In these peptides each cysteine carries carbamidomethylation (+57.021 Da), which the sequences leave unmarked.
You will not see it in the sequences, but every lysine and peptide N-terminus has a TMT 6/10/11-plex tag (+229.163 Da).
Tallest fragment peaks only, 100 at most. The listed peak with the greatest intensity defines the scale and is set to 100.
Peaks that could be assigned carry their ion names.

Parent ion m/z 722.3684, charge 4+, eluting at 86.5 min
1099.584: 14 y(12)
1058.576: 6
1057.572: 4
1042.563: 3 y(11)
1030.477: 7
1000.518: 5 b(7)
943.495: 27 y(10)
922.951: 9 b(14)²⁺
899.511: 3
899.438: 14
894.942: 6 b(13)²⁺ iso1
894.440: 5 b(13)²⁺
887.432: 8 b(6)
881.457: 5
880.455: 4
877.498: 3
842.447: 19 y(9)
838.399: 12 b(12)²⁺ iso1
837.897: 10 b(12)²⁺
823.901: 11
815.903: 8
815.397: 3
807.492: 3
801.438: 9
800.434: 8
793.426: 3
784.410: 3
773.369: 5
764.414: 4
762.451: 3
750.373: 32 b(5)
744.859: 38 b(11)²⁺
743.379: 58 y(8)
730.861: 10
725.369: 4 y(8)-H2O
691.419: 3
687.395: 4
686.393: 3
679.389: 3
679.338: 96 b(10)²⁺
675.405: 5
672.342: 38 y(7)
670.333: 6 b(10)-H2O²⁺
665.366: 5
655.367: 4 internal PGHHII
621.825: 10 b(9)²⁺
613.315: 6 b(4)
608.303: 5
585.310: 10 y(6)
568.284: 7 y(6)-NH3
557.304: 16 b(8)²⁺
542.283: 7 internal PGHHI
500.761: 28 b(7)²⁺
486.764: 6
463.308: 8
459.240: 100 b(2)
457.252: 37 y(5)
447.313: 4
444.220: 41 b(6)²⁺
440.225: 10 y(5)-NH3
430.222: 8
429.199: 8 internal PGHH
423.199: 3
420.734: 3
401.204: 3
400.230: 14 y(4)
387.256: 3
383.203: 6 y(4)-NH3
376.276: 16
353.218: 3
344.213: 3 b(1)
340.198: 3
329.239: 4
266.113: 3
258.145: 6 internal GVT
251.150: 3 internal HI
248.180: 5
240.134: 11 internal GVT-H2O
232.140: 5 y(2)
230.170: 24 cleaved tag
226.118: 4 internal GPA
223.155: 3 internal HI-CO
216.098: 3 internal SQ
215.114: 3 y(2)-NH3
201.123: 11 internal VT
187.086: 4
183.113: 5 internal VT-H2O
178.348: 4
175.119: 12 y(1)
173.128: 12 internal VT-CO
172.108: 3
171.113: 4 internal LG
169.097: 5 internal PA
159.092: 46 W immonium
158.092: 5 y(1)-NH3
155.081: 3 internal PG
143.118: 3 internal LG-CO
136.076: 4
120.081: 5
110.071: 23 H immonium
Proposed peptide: NDPGHHIIEDMWLGVTVASQGPAGR
Est. probability: 0.99
Modified residues: only the fixed ones
Molecular formula: C123[13C]4H197N36[15N]O38S
Error: -0.0 ppm
Share of listed intensity explained: 79%
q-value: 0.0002
Taxon: Homo sapiens
Precursor neutral mass: 2885.444 Da
Stretches of unproven order: P3-G4, P22-A23

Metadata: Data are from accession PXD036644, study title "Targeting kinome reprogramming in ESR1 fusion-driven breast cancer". Species in the dataset: Homo sapiens and Mus musculus. The sample: material: patient-derived xenograft tumor; clinical group: ER-positive breast cancer; fraction: 04. The peptides result from digestion with trypsin. Spectra were acquired by HCD fragmentation; the instrument was LTQ Orbitrap.